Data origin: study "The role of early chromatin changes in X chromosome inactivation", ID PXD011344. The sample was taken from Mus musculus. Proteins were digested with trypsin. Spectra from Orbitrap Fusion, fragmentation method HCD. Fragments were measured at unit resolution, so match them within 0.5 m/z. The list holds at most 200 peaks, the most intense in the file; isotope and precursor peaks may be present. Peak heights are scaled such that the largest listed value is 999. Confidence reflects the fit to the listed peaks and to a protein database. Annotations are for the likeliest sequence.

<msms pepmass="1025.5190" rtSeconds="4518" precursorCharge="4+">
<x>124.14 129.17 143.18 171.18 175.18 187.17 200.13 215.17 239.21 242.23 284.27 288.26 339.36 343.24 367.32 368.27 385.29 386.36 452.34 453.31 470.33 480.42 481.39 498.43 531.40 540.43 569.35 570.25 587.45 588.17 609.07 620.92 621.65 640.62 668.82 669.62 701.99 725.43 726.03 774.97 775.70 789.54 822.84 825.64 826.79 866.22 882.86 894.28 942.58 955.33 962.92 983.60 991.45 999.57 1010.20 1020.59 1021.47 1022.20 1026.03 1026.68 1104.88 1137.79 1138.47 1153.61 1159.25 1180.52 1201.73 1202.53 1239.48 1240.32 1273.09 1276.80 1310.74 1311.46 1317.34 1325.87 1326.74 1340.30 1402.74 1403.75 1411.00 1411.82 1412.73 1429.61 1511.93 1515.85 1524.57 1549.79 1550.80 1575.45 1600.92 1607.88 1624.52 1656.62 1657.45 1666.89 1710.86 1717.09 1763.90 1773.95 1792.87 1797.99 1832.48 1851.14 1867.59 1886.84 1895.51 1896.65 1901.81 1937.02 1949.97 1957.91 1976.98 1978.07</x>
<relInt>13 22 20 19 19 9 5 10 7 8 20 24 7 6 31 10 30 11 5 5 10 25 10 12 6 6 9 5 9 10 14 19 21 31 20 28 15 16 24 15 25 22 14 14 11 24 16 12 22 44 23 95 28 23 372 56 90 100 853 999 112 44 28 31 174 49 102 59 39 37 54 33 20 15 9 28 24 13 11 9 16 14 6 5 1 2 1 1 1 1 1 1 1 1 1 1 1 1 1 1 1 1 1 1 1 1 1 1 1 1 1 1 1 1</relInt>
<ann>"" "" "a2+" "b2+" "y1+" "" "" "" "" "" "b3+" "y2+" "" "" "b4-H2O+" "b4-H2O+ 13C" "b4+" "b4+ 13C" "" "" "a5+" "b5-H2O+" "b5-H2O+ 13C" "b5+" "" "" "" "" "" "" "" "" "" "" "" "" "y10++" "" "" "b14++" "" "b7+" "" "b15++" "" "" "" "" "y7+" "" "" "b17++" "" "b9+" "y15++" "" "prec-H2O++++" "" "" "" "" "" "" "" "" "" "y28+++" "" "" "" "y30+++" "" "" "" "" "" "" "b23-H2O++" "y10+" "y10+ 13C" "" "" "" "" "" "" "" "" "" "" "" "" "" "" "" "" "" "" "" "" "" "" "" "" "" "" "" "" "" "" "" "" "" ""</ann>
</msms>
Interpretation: GILTLKYPIEHGIITNW(ox)DDMEKIWHHTFYNELR
Chance of being right: 40%
Also possible: GILTLKYPIEHGIITNWDDM(ox)EKIWHHTFYNELR, probability 40%; GILTLKYPIEH(ox)GIITNWDDMEKIWHHTFYNELR, probability 5%; something else, probability 15%
Measured neutral mass: 4098.047 Da